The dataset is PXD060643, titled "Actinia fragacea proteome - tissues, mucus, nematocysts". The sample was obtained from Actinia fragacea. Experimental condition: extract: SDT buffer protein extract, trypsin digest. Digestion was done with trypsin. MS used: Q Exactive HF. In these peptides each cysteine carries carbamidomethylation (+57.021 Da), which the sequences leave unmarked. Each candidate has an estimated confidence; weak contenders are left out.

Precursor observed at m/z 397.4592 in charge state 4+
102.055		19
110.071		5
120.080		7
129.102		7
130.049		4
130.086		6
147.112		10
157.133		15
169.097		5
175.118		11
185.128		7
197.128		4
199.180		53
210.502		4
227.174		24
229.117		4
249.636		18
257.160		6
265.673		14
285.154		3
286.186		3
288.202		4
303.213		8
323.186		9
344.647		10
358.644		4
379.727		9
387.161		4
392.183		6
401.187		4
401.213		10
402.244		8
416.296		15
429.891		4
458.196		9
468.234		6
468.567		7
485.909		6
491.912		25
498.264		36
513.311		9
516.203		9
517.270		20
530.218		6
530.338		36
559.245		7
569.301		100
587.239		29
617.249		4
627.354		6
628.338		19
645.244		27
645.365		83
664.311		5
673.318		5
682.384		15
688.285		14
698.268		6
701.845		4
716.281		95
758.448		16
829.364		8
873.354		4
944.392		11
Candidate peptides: {"LADRDEEIDNLRK": "99%"}
Modified residues: none
Formula: C65H111N21O25
Theoretical neutral mass: 1585.8060 Da
Mass error: +1.1 ppm
Protein match: Myosin heavy chain, striated muscle-like isoform X1 (LOC116299520, A0A6P8IE54)
Position in protein: 1566-1578
Measured neutral mass: 1585.808 Da
Ions assigned:
m/z 645.365: y5
m/z 530.338: y4
m/z 491.912: y12^3
m/z 628.338: y5-NH3
m/z 102.055: Imm-E
m/z 758.448: y6
m/z 416.296: y3
m/z 157.133: a2
m/z 265.673: y4^2
m/z 147.112: y1
m/z 323.186: y5^2
m/z 516.203: internal DRDE
m/z 513.311: y4-NH3
m/z 379.727: y6^2
m/z 458.196: internal ADRD
m/z 829.364: b7
m/z 303.213: y2
m/z 129.102: y1-H2O
m/z 468.567: y11^3 isotope
m/z 185.128: b2
m/z 468.234: y11^3
m/z 257.160: y4-NH3^2
m/z 130.086: y1-NH3
m/z 627.354: y5-H2O
m/z 530.218: internal RDEE
m/z 701.845: y11^2
m/z 387.161: internal DRD
m/z 429.891: y10^3
m/z 286.186: y2-NH3
Likely also present: IIAPPER, charge 2, m/z 398.24; its peaks: y1 175.118, b2 227.174, y3 401.213, y4 498.264, y5 569.301, y6 682.384